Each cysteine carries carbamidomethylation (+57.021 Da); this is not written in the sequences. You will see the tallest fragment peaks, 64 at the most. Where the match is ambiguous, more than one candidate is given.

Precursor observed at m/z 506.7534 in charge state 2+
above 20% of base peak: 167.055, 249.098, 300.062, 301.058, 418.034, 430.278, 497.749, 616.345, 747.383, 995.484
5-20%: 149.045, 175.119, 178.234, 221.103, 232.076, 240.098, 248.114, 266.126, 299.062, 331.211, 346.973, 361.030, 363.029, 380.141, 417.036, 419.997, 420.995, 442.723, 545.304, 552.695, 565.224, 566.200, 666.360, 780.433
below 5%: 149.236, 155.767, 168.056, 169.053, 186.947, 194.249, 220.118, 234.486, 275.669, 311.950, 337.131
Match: QHMADVGVR (0.99)
Elemental formula: C41H69N15O13S; Cleavages seen: 7 of 8; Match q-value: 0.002; Organism: Trichoplusia ni
Peak annotations: 747.383 = y7; 249.098 = b2-NH3; 430.278 = y4; 616.345 = y6; 497.749 = precursor-H2O++; 442.723 = y8++; 248.114 = b2-H2O; 545.304 = y5; 175.119 = y1; 566.200 = b5-NH3; 331.211 = y3; 380.141 = b3-NH3; 266.126 = b2; 565.224 = b5-H2O

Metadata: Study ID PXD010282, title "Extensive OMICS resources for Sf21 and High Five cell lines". The study's record names Spodoptera frugiperda and Trichoplusia ni. Experimental condition: strain: High Five; material: cells; extract: tryptic peptides, high pH reversed-phase prefractionated; method: MaxQuant Andromeda peak list, HCD FTMS. Digest: trypsin. Fragments with a clear isotope pattern were recalculated as singly charged ions.